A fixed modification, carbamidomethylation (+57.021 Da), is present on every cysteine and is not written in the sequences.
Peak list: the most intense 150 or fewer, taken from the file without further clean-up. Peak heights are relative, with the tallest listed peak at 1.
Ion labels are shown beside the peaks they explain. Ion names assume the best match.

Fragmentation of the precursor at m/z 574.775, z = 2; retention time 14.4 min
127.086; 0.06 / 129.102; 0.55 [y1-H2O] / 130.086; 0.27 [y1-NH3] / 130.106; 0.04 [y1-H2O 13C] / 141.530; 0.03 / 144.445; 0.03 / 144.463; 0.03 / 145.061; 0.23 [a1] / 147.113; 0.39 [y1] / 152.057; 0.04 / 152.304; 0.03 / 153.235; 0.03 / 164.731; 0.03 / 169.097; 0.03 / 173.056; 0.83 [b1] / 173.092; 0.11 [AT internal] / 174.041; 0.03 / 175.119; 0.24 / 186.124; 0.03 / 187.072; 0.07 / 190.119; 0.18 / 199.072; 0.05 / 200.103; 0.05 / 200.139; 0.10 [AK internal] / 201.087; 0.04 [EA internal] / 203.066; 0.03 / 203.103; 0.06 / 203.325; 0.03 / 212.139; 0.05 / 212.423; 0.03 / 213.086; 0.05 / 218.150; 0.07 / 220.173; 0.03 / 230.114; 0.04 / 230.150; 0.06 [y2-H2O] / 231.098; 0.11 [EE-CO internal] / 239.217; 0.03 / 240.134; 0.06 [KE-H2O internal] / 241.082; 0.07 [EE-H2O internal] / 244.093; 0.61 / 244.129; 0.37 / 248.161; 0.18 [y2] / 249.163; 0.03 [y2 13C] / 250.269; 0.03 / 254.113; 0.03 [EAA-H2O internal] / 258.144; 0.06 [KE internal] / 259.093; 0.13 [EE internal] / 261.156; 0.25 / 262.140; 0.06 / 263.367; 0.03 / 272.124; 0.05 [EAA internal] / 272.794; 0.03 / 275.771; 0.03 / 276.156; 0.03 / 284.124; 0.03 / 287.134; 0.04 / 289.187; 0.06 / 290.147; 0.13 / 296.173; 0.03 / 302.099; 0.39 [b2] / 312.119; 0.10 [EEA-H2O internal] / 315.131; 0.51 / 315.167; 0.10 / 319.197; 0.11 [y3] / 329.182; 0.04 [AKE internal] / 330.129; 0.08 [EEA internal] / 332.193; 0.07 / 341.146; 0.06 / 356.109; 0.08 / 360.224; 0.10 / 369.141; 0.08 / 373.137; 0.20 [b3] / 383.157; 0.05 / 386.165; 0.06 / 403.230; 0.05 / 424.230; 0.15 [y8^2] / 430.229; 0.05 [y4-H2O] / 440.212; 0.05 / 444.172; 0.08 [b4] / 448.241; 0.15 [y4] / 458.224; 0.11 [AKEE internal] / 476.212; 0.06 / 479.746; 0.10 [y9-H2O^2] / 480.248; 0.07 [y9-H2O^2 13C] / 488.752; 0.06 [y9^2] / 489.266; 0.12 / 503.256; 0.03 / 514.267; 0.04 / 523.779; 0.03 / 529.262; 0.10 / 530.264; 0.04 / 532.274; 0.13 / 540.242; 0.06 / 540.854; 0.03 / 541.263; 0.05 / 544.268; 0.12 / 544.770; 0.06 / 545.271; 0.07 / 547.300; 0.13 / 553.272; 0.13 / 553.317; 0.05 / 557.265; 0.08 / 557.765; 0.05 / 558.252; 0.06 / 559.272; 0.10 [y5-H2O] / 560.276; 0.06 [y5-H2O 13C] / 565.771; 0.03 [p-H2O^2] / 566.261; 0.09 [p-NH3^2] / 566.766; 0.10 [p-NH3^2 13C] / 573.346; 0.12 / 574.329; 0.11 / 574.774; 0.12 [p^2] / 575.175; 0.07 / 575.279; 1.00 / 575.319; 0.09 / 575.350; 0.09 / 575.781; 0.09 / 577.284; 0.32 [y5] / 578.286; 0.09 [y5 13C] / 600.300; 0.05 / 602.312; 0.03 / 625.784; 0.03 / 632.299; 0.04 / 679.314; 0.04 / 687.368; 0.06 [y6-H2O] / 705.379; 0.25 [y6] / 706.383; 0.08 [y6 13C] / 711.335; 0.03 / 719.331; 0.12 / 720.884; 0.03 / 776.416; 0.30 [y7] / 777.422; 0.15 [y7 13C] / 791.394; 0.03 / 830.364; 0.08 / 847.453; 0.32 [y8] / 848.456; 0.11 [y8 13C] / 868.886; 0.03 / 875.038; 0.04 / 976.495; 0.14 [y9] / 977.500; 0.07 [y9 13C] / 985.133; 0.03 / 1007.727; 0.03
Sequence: (carb)-EEAAKEEATK (prob. 99%)
Formula: C46H77N13O21; Theoretical neutral mass: 1147.5357 Da; Share of listed intensity explained: 48%; Cleavages seen: 9 of 9; From protein: Cell cycle and apoptosis regulator protein 2 (CCAR2, Q8N163); Measured neutral mass: 1147.535 Da

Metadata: Biological source: Homo sapiens. The sample: clinical group: histologically normal; time: adult; material: CD4+ T cells; extract: basic reversed-phase peptide fractionation; method: basic reversed-phase fractionation, LTQ Orbitrap Elite; fraction: 19. Digestion: trypsin. How were the ions fragmented? By HCD.